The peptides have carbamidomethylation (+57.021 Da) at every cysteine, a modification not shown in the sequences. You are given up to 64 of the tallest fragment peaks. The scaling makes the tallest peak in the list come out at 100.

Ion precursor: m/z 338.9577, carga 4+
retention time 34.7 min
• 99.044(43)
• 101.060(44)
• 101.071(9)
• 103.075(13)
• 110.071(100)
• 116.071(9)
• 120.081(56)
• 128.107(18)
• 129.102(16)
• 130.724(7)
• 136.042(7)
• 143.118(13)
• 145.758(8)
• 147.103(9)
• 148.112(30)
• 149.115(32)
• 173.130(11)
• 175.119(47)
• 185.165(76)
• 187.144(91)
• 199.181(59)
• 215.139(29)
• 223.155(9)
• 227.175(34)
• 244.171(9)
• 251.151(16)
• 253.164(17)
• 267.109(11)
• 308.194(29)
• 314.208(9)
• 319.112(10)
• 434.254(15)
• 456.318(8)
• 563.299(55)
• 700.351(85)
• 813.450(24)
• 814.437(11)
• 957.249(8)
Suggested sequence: ILVTLLHEMKR
Estimated probability: 0.99
Could also be: none in contention
Modifications: none | Elemental formula: C61H109N17O15S | Share of listed intensity explained: 40% | Bonds covered: 6 of 10 | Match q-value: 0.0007 | Neutral mass: 1351.802 Da
Identified fragments:
ion	m/z
immonium H	110.071
y(1)	175.119
a(2)	199.181
b(2)	227.175
int. LVT	314.208
y(3)	434.254
y(4)	563.299
y(5)	700.351
y(6)	813.450

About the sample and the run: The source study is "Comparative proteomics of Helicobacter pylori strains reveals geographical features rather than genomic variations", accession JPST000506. Sample conditions: organism: Helicobacter pylori. Protease: trypsin.